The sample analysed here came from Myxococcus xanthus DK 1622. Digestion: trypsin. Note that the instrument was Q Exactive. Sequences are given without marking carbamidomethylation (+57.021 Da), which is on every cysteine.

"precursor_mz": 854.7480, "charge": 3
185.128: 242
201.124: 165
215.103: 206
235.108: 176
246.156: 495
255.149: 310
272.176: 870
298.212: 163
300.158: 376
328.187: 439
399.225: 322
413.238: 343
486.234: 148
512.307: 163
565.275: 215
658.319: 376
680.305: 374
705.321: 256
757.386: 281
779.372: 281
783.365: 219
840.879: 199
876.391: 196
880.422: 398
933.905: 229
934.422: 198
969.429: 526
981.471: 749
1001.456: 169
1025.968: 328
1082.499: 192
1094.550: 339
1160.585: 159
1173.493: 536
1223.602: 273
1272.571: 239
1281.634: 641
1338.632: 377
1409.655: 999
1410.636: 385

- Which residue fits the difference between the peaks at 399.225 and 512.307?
  The two peaks differ by 113.082; this matches leucine or isoleucine (L/I), residue mass 113.084.

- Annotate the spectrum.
  internal-LA 185.128
b2 215.103
y2 246.156
internal-LAL 298.212
internal-DLA 300.158
b3 328.187
b4 399.225
internal-DLAL 413.238
b5 512.307
y6 658.319
y13 2+ 705.321
y7 757.386
y15 2+ 783.365
y16 2+ 840.879
y17 2+ 876.391
y18 2+ 933.905
y19 2+ 969.429
y9 1001.456
y20 2+ 1025.968
y11 1173.493
y12 1272.571

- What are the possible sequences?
  VDLALLADADGVHVGDEDVPAEDAR - 99%

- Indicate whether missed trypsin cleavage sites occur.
  No missed sites.